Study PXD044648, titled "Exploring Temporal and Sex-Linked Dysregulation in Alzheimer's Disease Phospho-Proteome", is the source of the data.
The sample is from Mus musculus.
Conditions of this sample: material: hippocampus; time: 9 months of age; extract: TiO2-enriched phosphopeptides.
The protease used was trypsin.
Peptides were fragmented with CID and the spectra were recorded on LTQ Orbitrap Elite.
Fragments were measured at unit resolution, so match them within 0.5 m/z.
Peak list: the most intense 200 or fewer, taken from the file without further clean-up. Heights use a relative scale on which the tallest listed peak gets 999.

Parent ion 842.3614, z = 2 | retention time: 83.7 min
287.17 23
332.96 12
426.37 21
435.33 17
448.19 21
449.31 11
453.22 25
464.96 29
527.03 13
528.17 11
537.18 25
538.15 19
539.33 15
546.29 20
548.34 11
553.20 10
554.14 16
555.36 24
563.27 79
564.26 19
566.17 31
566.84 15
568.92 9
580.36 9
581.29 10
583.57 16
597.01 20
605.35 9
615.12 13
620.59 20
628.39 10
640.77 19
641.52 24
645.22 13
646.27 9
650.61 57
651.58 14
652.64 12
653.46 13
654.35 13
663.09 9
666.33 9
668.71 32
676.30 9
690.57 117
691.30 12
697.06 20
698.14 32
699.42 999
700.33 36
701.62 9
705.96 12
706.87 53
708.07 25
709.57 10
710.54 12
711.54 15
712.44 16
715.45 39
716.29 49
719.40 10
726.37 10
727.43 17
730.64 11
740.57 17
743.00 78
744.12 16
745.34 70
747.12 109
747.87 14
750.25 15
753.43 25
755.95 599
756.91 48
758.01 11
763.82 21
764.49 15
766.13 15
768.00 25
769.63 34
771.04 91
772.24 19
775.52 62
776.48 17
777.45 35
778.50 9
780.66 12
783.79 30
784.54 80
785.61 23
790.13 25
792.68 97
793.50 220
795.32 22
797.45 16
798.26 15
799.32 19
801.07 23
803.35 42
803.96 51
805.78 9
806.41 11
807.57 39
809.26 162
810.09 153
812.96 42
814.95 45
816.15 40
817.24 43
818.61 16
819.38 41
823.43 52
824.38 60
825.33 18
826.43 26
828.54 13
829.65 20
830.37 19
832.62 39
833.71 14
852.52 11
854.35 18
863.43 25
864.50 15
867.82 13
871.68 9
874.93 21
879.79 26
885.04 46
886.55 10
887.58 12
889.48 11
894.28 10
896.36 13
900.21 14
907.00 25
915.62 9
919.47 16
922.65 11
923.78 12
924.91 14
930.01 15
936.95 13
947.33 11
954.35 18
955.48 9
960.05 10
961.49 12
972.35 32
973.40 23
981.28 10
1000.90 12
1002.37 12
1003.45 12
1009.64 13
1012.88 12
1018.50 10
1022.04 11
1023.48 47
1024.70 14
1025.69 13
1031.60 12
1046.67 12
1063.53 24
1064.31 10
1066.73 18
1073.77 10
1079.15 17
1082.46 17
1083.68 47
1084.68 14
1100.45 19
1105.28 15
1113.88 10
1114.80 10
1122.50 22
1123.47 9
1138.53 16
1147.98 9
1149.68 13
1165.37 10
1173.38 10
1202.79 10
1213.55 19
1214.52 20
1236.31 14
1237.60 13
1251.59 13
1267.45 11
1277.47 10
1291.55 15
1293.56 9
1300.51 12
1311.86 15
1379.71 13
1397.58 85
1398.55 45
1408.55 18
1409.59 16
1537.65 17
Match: (ac)-MLPSLQES(ph)LDGDEK [99%]
Formula: C67H111N16O30PS
Error: -1.7 ppm
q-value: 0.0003
Precursor neutral mass: 1682.708 Da
Peak identities: y_4 at 448.19, y_5 at 563.27, y_8 at 972.35, y_12 at 1397.58, y_12++ at 699.42, y_13++ at 755.95, b_2 at 287.17, y_5-NH3 at 546.29, y_7-H3PO4 at 745.34, y_12-H2O++ at 690.57, y_13-H2O++ at 747.12, b_4-H2O at 453.22, b_5-H2O at 566.17, b_7-H2O at 823.43, b_7-NH3 at 824.38, b_9-H3PO4 at 1023.48, p-H3PO4++ at 793.50, y_5 iso1 at 564.26, y_8 iso1 at 973.40, y_12 iso1 at 1398.55